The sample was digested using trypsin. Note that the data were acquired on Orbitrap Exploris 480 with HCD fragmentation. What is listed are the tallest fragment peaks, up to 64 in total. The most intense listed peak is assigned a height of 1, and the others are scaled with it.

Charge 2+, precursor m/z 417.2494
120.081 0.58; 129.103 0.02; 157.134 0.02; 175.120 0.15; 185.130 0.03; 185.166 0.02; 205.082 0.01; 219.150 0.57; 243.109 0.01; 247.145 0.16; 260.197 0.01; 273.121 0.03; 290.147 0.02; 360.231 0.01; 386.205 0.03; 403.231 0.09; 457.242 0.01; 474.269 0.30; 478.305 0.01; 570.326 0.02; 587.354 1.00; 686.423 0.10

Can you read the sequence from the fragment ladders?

The precursor ion (m/z 417.2494, charge 2+) has a neutral mass of 832.484 Da.

y ladder, starting at 19.018 for water plus a proton, read from the C-terminus:
y1 175.120: +156.102 = R
y2 290.147: +115.027 = D
y3 403.231: +113.084 = L/I
y4 474.269: +71.038 = A
y5 587.354: +113.085 = L/I
y6 686.423: +99.069 = V
Interval from the last y ion to the full peptide (MH+): 147.07 = F

b ions in order from the N-terminus, measured from a proton (1.007):
b2 247.145: +246.138 = possibly F + V
b3 360.231: +113.086 = L/I

The sequence assigned to this spectrum is FVLALDR, and its computed mass is 832.481 Da. Telling L from I takes more than these masses.

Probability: 99%
Assignments:
| m/z | ion |
|---|---|
| 120.081 | F immonium |
| 157.134 | int LA-CO |
| 175.120 | y1 |
| 185.130 | int LA |
| 219.150 | a2 |
| 247.145 | b2 |
| 273.121 | y2-NH3 |
| 290.147 | y2 |
| 360.231 | b3 |
| 386.205 | y3-NH3 |
| 403.231 | y3 |
| 457.242 | y4-NH3 |
| 474.269 | y4 |
| 570.326 | y5-NH3 |
| 587.354 | y5 |
| 686.423 | y6 |